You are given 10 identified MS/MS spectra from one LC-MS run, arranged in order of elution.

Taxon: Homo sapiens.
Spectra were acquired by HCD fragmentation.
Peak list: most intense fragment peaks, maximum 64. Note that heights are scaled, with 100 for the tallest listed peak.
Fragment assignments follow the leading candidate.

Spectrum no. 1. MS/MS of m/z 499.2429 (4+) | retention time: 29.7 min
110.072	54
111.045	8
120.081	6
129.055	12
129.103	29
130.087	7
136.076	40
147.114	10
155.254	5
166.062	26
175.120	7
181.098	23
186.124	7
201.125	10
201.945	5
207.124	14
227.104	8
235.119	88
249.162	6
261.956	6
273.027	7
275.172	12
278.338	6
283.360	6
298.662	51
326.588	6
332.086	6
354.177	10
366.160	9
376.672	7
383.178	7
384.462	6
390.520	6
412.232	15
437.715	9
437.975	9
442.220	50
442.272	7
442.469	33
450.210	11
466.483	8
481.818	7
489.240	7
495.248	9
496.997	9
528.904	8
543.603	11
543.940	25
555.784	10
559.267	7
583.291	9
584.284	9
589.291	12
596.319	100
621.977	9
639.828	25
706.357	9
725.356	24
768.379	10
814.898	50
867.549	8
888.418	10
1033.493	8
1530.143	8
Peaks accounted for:
y1 +K: 147.114
y3 +GA: 275.172
y4 +H: 412.232
y6 +PS: 596.319
y6++: 298.662
y7 +E: 725.356
y8 +Y: 888.418
y15++: 814.898
y15+++: 543.603
y16+++ +H: 589.291
y16++++: 442.220
y17++++ +P: 466.483
b3 +MPH: 366.160
y1-H2O: 129.103
y1-NH3: 130.087
y2-NH3: 201.125
y7-H2O++: 354.177
internal GK: 186.124
internal PH-CO: 207.124
internal PE: 227.104
internal PH: 235.119
internal PSHGA: 450.210
imm. H: 110.072
imm. Y: 136.076
y16++++ iso1: 442.469
Candidate: MPHPETGKDLYEPSHGAK, 90%

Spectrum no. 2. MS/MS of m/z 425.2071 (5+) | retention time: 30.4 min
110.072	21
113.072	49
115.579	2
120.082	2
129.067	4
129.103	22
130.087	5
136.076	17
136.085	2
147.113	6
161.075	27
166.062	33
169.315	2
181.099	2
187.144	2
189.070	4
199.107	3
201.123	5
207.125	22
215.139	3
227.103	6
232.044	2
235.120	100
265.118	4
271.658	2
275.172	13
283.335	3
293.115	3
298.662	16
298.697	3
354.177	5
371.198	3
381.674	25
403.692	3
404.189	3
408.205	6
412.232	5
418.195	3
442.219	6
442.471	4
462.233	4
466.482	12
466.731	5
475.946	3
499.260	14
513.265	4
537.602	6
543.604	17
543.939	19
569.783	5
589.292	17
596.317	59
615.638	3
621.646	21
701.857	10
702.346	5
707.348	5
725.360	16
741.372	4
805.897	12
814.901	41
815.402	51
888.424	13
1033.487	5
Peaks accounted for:
y1 +K: 147.113
y3 +GA: 275.172
y4 +H: 412.232
y5 +S: 499.260
y6 +P: 596.317
y6++: 298.662
y7 +E: 725.360
y8 +Y: 888.424
y13++: 701.857
y15++ +PE: 814.901
y15+++: 543.604
y16+++ +H: 589.292
y17+++ +P: 621.646
b2 +AG: 129.067
y1-H2O: 129.103
y1-NH3: 130.087
y2-NH3: 201.123
y7-H2O: 707.348
y7-H2O++: 354.177
y15-H2O++: 805.897
internal GM-CO: 161.075
internal GM: 189.070
internal PE-CO: 199.107
internal PH-CO: 207.125
internal PE: 227.103
internal PH: 235.120
internal YE-CO: 265.118
internal YE: 293.115
internal PETGK: 513.265
imm. H: 110.072
imm. Y: 136.076
y15+++ iso1: 543.939
y15++ iso1: 815.402
Candidate: AGMPHPETGKDLYEPSHGAK, 99%

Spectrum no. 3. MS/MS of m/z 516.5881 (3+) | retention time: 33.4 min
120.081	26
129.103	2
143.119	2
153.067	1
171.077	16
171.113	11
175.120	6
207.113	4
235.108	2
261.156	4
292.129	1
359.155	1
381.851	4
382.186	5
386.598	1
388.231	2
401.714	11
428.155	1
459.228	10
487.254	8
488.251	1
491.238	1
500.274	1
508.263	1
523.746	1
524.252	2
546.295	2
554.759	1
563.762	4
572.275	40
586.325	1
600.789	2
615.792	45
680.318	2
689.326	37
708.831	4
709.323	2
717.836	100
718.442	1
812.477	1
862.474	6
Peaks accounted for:
y1 +R: 175.120
y3 +NV: 388.231
y6++ +REE: 401.714
y7++ +D: 459.228
y8++ +E: 523.746
y9++ +P: 572.275
y10++ +S: 615.792
y11++ +F: 689.326
y12++ +G: 717.836
b2 +LG: 171.113
y9-NH3++: 563.762
y11-H2O++: 680.318
y12-H2O++: 708.831
y12-NH3++: 709.323
a2: 143.119
internal FS-CO: 207.113
internal FS: 235.108
internal GFS: 292.129
imm. F: 120.081
y8++ iso1: 524.252
Candidate: LGFSPEDREENVR, 99%

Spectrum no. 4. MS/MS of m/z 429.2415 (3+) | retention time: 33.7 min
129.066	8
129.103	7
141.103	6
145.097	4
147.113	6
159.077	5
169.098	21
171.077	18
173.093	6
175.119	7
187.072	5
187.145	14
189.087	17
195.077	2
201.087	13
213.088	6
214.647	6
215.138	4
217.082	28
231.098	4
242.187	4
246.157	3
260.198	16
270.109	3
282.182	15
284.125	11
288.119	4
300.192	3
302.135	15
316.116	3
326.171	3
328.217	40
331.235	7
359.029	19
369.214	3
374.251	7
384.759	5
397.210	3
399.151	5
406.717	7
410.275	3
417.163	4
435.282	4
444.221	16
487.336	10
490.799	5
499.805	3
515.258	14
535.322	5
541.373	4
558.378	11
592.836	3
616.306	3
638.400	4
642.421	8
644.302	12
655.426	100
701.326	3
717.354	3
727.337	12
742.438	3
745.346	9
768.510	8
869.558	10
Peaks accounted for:
y3 +KIN: 374.251
y4 +L: 487.336
y5 +A: 558.378
y6 +P: 655.426
y6++: 328.217
y7 +L: 768.510
y7++: 384.759
y8 +T: 869.558
y8++: 435.282
y9++ +E: 499.805
y10++ +A: 535.322
y11++ +D: 592.836
b2 +TD: 217.082
b3 +A: 288.119
b4 +E: 417.163
y6-NH3: 638.400
y9-H2O++: 490.799
b3-H2O: 270.109
b4-H2O: 399.151
a2: 189.087
internal DAE: 316.116
Candidate: TDAETLPALKIN, 99%

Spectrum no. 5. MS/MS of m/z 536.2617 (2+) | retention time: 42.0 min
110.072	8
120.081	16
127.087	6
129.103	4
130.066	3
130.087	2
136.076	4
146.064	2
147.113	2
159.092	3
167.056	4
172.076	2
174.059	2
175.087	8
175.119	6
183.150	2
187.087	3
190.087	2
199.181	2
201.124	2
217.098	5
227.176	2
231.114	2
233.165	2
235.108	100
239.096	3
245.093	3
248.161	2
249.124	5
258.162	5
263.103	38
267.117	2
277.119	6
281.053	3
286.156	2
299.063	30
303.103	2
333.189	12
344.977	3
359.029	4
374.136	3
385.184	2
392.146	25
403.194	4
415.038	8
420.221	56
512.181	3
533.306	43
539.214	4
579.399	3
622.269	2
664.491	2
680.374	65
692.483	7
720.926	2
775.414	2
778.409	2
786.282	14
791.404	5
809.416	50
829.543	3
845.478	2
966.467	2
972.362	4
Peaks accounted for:
y1 +R: 175.119
y3 +GT: 333.189
y4 +S: 420.221
y5 +I: 533.306
y6 +F: 680.374
y7 +E: 809.416
b2 +DF: 263.103
b3 +E: 392.146
b4 +F: 539.214
y4-NH3: 403.194
y7-H2O: 791.404
b2-H2O: 245.093
b3-H2O: 374.136
a2: 235.108
internal IS: 201.124
internal FE-CO: 249.124
internal FE: 277.119
imm. F: 120.081
Candidate: DFEFISGTR, 99%

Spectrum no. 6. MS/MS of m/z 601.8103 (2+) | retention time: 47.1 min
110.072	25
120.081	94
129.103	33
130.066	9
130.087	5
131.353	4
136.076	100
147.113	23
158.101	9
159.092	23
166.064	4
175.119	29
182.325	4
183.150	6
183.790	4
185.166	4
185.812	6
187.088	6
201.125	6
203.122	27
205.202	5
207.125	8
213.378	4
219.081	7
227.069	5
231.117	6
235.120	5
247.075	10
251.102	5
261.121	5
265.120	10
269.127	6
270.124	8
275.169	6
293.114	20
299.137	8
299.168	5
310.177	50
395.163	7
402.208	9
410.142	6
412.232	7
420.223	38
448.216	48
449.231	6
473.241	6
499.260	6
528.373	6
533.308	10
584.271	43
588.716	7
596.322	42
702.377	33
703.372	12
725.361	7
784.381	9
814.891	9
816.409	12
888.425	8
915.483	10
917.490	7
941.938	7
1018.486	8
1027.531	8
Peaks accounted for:
y1 +K: 147.113
y2 +Y: 310.177
y3 +Y: 473.241
y6 +LTE: 816.409
y7 +V: 915.483
y1-H2O: 129.103
y1-NH3: 130.087
y4-H2O: 584.271
b2-H2O: 270.124
imm. Y: 136.076
imm. W: 159.092
Candidate: WTVLTEYYK, 99%

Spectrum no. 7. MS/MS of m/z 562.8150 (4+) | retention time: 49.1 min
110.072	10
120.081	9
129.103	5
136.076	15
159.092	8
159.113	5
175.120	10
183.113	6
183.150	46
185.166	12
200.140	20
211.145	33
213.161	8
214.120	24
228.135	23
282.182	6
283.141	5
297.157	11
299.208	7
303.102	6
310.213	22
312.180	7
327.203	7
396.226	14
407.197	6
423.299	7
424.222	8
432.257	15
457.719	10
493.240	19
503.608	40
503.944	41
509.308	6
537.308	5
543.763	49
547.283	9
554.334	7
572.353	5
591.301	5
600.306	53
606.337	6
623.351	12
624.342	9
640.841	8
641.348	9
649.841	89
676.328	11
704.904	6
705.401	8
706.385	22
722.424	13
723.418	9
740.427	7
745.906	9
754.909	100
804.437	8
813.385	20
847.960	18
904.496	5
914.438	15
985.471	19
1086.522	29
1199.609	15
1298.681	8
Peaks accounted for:
y1 +R: 175.120
y3 +KE: 432.257
y4 +D: 547.283
y5 +E: 676.328
y6 +H: 813.385
y6++: 407.197
y7 +T: 914.438
y7++: 457.719
y8 +A: 985.471
y8++: 493.240
y9 +T: 1086.522
y9++: 543.763
y10 +L: 1199.609
y10++: 600.306
y11 +V: 1298.681
y11++: 649.841
y12++ +I: 706.385
y13++ +P: 754.909
y13+++: 503.608
y14++ +V: 804.437
y15++ +S: 847.960
y16++ +L: 904.496
y17+++ +N: 641.348
b3 +GGV: 214.120
b4 +I: 327.203
b6 +NL: 554.334
b8 +SV: 740.427
y10-H2O++: 591.301
y11-H2O++: 640.841
y13-H2O++: 745.906
b5-NH3: 424.222
b6-NH3: 537.308
b7-H2O: 623.351
b7-NH3: 624.342
b8-H2O: 722.424
a4: 299.208
internal PI-CO: 183.150
internal VI-CO: 185.166
internal IN-CO: 200.140
internal PI: 211.145
internal VI: 213.161
internal IN: 228.135
internal VPI: 310.213
internal PIVL: 423.299
imm. H: 110.072
y13+++ iso1: 503.944
Candidate: GGVINLSVPIVLTATHEDKER, 99%

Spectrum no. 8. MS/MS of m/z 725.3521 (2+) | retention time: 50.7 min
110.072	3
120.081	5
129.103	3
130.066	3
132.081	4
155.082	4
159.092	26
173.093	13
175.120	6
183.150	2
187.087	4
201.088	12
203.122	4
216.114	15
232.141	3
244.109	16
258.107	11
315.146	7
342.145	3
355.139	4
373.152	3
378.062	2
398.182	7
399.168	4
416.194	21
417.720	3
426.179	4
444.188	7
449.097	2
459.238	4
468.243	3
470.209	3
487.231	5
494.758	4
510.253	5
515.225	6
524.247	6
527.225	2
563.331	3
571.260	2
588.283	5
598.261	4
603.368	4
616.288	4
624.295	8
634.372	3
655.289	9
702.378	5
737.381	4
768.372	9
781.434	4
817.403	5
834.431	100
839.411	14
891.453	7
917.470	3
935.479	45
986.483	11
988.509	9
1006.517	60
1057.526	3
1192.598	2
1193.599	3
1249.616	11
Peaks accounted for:
y1 +R: 175.120
y4 +GFM: 510.253
y5 +N: 624.295
y6 +L: 737.381
y7 +P: 834.431
y7++: 417.720
y8 +T: 935.479
y8++: 468.243
y9 +A: 1006.517
y10 +W: 1192.598
y11 +G: 1249.616
b2 +AE: 201.088
b3 +G: 258.107
b4 +W: 444.188
b5 +A: 515.225
y7-NH3: 817.403
y8-H2O: 917.470
y8-H2O++: 459.238
y9-H2O: 988.509
y9-H2O++: 494.758
b4-H2O: 426.179
b6-H2O: 598.261
a2: 173.093
a4: 416.194
a5: 487.231
internal GW-CO: 216.114
internal GW: 244.109
internal GWA: 315.146
internal EGW-H2O: 355.139
internal EGW: 373.152
imm. F: 120.081
imm. W: 159.092
y10 iso1: 1193.599
Candidate: AEGWATPLNGFMR, 99%

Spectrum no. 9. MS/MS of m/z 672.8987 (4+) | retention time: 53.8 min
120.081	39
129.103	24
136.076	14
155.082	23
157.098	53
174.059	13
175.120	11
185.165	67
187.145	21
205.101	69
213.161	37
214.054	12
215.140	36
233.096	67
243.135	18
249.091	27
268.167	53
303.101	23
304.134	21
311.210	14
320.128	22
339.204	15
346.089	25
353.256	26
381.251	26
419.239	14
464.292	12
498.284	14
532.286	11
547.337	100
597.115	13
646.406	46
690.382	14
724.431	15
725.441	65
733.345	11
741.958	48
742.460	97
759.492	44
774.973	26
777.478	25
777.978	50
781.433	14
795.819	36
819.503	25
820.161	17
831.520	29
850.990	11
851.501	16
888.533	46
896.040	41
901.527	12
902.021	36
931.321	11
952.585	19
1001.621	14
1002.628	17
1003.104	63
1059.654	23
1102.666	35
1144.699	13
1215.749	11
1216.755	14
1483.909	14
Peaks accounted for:
y12++: 725.441
y13++ +V: 774.973
y14++ +I: 831.520
y15++ +E: 896.040
y16++ +L: 952.585
y17++ +T: 1003.104
y18++ +I: 1059.654
y20++ +GL: 1144.699
y21+++ +P: 795.819
y21++++: 597.115
y22+++ +A: 819.503
b2 +TM: 233.096
b3 +A: 304.134
y1-H2O: 129.103
a2: 205.101
internal PGL: 268.167
internal APGL: 339.204
internal PGLI: 381.251
imm. F: 120.081
imm. Y: 136.076
Candidate: TMAPGLITLEIVPFRVAAYNKKKK, 90%

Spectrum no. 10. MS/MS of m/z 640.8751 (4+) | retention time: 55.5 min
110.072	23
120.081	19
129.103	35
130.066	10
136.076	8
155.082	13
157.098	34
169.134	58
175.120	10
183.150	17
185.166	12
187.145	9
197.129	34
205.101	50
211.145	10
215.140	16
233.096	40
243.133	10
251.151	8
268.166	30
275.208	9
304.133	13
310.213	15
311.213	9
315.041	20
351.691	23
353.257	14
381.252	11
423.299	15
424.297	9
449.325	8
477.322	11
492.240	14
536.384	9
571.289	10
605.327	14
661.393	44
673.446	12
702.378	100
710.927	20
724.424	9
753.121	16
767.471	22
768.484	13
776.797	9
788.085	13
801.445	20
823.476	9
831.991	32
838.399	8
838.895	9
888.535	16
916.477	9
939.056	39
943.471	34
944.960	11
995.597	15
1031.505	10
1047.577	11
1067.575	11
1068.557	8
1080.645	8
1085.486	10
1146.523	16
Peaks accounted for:
y2 +KK: 275.208
y6+++: 251.151
y11++: 661.393
y12++ +V: 710.927
y13++ +I: 767.471
y14++ +E: 831.991
y15++ +L: 888.535
y16++ +T: 939.056
y17++ +I: 995.597
y19++ +GL: 1080.645
y20+++ +P: 753.121
y21+++ +A: 776.797
b2 +TM: 233.096
b3 +A: 304.133
b6 +PGL: 571.289
y1-H2O: 129.103
y14-NH3++: 823.476
a2: 205.101
internal PGL: 268.166
internal IVP: 310.213
internal PGLI: 381.252
imm. F: 120.081
imm. Y: 136.076
Candidate: TMAPGLITLEIVPFRVAAYNKKK, 99%